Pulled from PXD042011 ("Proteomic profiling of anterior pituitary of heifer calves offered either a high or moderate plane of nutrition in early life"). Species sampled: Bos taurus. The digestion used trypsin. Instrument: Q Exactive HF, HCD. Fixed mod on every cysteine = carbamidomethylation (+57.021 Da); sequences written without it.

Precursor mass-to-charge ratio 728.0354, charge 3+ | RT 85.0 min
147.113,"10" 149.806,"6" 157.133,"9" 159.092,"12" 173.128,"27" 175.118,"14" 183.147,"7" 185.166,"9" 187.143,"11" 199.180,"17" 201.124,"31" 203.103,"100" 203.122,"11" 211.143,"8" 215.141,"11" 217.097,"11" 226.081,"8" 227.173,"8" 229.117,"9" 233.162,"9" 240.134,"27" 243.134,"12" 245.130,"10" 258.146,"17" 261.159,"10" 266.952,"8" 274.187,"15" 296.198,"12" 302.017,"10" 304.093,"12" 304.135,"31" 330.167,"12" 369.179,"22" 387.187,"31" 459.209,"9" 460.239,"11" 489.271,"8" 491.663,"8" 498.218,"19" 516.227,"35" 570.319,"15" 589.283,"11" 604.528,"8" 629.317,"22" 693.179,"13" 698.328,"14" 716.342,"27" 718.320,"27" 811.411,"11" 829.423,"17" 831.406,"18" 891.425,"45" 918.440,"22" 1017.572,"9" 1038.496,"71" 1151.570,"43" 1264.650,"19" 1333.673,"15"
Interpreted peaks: {"173.128": "int LS-CO", "187.143": "a2", "199.180": "int IL-CO", "201.124": "int LS", "203.103": "y2", "215.141": "b2", "227.173": "int IL", "233.162": "int FI-CO", "240.134": "int EK-H2O", "243.134": "int LE", "258.146": "int EK", "261.159": "int FI", "330.167": "int SLE", "369.179": "int EEK-H2O", "387.187": "int EEK", "459.209": "int SLEE", "460.239": "y4", "489.271": "int DFIL", "516.227": "int EEKE", "589.283": "y5", "629.317": "b5", "718.320": "y6", "831.406": "y7", "891.425": "b7", "918.440": "y8", "1038.496": "b8", "1151.570": "b9", "1264.650": "b10", "1333.673": "b11-H2O"}
Rank 1: LTREEFDFILSLEEKEPS
Certainty: secure
Other possibilities: -
PTMs: none
Calculated monoisotopic mass: 2181.0841 Da
Error: +0.1 ppm
Explained intensity: 67%
Bond coverage: 11 of 17
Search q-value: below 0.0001
Source protein: Thymocyte nuclear protein 1 (THYN1, A0AAA9TG00)
Order not fixed by the main ion series: L1-T2, R3-E5, F6-D7, K15-E16, P17-S18